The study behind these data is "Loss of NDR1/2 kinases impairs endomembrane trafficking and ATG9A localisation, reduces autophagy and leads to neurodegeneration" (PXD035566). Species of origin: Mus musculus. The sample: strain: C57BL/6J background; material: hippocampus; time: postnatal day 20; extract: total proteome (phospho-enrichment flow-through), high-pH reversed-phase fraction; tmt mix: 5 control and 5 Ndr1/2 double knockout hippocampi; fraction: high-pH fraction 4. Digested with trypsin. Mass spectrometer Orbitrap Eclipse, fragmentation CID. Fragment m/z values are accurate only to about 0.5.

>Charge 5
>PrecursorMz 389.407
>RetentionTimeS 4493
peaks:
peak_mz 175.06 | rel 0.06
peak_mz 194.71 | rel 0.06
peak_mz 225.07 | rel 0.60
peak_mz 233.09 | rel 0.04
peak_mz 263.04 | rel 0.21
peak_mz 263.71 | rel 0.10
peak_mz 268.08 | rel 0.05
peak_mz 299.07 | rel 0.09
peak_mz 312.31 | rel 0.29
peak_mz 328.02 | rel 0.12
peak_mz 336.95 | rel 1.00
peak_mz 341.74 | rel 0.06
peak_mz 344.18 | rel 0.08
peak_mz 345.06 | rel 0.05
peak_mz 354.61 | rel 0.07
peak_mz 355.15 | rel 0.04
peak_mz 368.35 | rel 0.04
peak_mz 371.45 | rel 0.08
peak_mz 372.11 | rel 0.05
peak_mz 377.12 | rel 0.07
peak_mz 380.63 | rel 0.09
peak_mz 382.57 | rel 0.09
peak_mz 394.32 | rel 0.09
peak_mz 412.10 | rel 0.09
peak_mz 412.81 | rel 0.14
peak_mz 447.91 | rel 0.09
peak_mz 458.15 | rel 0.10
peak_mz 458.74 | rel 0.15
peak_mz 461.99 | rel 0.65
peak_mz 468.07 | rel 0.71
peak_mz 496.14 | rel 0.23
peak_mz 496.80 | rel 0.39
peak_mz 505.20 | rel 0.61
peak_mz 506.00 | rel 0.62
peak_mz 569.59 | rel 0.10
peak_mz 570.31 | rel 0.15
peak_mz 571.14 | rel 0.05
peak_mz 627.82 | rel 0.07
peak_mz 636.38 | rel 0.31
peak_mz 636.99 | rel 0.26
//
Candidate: [TMT6plex]-DLIHDVSFDFHGRR
Certainty: 99%
Could also be: none
PTMs: a TMT 6/10/11-plex tag on the N-terminus | Elemental formula: C84[13C]4H132N25[15N]O24 | Calculated mass: 1942.0012 Da | Explained intensity: 51% | Bond coverage: 7 of 13 | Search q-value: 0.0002 | Organism: Mus musculus | Order not shown by the fragments: D1-L2, I3-V6, F10-H11, G12-R13
Fragment annotation: y1 (175.06) | y3^2+ (194.71) | y5^2+ (336.95) | y6^2+ (394.32) | y7^2+ (468.07) | y7^3+ (312.31) | b2 (458.15) | b6^2+ (461.99) | b7^2+ (505.20) | b9^2+ (636.38) | y12^3+ or b7-H2O^2+ (496.14)